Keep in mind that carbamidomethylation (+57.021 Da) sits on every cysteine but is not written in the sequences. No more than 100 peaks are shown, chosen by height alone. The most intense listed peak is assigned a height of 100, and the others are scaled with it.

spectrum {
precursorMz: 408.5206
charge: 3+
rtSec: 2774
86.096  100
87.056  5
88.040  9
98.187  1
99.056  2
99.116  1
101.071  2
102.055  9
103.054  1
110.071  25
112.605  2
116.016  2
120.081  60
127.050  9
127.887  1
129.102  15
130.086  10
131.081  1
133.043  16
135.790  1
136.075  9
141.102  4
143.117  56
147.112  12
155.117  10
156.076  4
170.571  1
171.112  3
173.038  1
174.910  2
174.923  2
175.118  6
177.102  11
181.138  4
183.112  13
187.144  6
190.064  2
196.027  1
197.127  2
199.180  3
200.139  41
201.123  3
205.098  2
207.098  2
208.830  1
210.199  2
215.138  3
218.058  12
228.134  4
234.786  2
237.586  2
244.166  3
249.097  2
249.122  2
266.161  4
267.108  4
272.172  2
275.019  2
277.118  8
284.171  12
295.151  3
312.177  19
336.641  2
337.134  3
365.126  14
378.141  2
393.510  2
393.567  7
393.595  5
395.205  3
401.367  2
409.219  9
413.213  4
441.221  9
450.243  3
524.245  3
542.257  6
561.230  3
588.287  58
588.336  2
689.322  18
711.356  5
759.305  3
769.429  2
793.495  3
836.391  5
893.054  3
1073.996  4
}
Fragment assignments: {"147.11": "y1 +K", "284.17": "y2 +H", "413.21": "y3 +E", "542.26": "y4 +E", "689.32": "y5 +F", "836.39": "y6 +F", "171.11": "b2 +GL", "129.10": "y1-H2O", "130.09": "y1-NH3", "266.16": "y2-H2O", "395.21": "y3-H2O", "524.25": "y4-H2O", "143.12": "a2", "177.10": "GF-CO internal", "190.06": "CG-CO internal", "205.10": "GF internal", "218.06": "CG internal", "249.10": "EH-H2O internal", "249.12": "FE-CO internal", "267.11": "EH internal", "277.12": "FE internal", "365.13": "CGF internal", "86.10": "imm(L/I)", "102.06": "imm(E)", "110.07": "imm(H)", "120.08": "imm(F)", "133.04": "imm(C(cam))"}
Call: GLCGFFEEHK
Estimated confidence: 99%
Lower-ranked matches: none in contention
Modifications: only the fixed ones | Calculated mass: 1222.5441 Da | Mass error: -3.4 ppm | Intensity explained: 57% | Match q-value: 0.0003 | Source protein: Putative collagen alpha-1(V) chain (G4V8A8) | Organism: Schistosoma mansoni | Neutral mass: 1222.540 Da

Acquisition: Organism: Schistosoma mansoni. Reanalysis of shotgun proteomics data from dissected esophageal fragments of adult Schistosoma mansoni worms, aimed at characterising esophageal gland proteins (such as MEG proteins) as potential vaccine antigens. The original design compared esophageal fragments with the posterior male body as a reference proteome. Proteins were digested with trypsin. The data come from Q Exactive HF.